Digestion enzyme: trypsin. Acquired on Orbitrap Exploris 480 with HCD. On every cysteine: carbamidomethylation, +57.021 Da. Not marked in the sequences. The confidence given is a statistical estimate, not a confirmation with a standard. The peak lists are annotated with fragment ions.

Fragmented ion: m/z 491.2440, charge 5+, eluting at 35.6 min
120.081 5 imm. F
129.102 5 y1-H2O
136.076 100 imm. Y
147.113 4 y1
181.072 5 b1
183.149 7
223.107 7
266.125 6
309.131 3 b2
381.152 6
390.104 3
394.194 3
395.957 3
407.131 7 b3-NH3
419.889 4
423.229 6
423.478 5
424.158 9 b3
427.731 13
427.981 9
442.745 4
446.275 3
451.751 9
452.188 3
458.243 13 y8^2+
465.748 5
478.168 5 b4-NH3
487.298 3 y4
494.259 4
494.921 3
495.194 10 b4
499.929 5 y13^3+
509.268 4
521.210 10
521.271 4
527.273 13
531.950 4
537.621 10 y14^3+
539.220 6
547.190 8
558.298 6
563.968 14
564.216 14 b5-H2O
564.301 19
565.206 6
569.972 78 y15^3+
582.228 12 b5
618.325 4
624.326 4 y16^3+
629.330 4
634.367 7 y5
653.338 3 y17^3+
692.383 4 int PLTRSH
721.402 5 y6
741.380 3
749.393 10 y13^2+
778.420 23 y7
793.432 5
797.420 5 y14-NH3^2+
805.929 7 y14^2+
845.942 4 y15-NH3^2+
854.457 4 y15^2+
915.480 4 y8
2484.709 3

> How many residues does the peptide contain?
Residues: 21.

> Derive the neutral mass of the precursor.
It is 2451.184 Da, since (m/z − 1.00728) × 5 gives that value.

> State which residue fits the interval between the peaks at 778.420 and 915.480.
That is a gap of 137.060, so it matches histidine (H) (residue mass 137.059).

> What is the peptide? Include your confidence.
[+43.0058]-HQDASYPLTRSHTHGSFSRPK - 0.90

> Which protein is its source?
LOW QUALITY PROTEIN: GRB10-interacting GYF protein 2-like (LOC113495531, A0A7E5VP23), residues 366 to 386 (not unique: other genes encoding it, 1).

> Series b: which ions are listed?
b1, b2, b3, b4 and b5.

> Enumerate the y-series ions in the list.
y1, y4, y5, y6, y7, y8, y13, y14, y15, y16 and y17.